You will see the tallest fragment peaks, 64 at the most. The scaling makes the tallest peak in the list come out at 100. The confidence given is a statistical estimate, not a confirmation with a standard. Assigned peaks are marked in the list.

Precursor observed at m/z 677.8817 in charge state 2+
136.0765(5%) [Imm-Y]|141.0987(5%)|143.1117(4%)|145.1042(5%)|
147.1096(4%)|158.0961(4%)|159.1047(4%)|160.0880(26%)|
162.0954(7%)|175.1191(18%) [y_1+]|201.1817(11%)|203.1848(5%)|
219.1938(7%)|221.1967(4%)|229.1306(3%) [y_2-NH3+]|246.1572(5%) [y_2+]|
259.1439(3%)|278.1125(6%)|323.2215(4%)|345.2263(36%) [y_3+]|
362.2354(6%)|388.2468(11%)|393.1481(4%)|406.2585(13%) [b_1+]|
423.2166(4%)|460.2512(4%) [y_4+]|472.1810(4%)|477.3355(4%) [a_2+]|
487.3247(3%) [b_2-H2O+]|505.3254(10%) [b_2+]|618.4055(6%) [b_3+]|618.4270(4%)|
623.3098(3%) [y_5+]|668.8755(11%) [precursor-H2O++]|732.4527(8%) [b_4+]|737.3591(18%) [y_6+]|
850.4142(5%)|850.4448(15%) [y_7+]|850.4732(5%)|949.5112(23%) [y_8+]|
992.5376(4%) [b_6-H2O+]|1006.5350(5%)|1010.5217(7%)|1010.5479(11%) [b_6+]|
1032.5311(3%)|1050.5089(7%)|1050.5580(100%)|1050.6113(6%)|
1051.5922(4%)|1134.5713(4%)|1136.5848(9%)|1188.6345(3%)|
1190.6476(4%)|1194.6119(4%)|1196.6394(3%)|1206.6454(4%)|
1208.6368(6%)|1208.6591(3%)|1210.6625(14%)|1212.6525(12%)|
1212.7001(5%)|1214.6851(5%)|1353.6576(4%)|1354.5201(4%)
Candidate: (itraq8)-TVINYDVAR
How sure: secure
Modified residues: an iTRAQ 8-plex tag on the N-terminus; Molecular formula: C53[13C]7H99N16[15N]O18; Theoretical neutral mass: 1353.7559 Da; Precursor error: -5.2 ppm; Share of listed intensity explained: 36%; Bond coverage: 8 of 8; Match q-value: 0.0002; Taxon: Mus musculus; Observed mass: 1353.749 Da; Order not fixed by the main ion series: none

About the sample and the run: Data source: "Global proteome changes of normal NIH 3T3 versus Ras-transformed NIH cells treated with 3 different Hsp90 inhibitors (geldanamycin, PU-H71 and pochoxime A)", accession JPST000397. The specimen is from Mus musculus. Recorded for this sample: material: cultured fibroblast cells; time: 24 h treatment; medium: DMEM with 10% fetal bovine serum; mixed in run: normal NIH-3T3 and Ras-transformed NIH-3T3 cells treated with vehicle (DMSO), geldanamycin, PU-H71 or pochoxime A. For digestion, trypsin was used. The measurements were made on TripleTOF 5600.